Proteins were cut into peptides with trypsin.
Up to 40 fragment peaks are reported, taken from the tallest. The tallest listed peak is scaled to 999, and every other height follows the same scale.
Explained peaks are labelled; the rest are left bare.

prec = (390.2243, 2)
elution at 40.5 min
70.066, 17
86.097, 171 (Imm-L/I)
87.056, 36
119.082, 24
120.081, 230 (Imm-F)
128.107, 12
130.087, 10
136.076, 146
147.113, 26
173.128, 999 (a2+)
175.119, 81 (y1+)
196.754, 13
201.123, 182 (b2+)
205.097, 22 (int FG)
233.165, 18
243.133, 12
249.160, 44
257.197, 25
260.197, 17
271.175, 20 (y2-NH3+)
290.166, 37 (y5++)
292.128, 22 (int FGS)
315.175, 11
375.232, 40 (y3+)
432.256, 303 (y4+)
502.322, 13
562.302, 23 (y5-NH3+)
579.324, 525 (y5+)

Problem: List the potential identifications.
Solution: SLFGSLR (fairly high, 95%)

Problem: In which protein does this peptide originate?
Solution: USP domain-containing protein (SMACR_06496, A0A8S8ZJD6), residues 1096 to 1102.

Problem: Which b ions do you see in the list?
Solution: b2.

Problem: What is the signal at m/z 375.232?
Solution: For m/z 375.232, the assignment is y3+: the last 3 residues (SLR), charge 1+.

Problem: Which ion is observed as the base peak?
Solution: The ion a2+ accounts for m/z 173.128: the first 2 residues (SL), charge 1+, minus CO.